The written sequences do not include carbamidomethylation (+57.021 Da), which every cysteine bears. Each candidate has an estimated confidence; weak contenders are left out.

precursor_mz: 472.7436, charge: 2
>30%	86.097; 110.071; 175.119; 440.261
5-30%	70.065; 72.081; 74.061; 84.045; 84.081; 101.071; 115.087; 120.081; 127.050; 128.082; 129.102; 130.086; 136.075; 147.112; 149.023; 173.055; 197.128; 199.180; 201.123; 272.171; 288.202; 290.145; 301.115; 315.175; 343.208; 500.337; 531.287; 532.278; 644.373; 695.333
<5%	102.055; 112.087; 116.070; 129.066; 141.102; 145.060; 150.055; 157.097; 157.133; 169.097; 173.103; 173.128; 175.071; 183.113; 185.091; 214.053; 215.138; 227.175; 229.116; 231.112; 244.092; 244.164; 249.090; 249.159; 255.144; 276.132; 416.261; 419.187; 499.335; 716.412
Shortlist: {"GDQINEIR": "high"}
Formula: C38H65N13O15
Theoretical neutral mass: 943.4723 Da
Error: +0.4 ppm
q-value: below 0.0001
Taxon: Schistosoma mansoni
Annotation: [(84.045, "imm(E-H2O)"), (86.097, "imm(L/I)"), (101.071, "imm(Q)"), (102.055, "imm(E)"), (112.087, "imm(R-NH3)"), (145.060, "a2"), (173.055, "b2"), (175.119, "y1"), (288.202, "y2"), (301.115, "b3"), (531.287, "y4"), (644.373, "y5")]

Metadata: Source organism: Schistosoma mansoni. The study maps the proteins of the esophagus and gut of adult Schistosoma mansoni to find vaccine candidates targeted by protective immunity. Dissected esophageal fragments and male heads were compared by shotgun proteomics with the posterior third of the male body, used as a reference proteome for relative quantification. Conditions of this sample: material: male posterior third (back end); time: adult, 45 days after mouse infection; sex: male. The protease used was trypsin.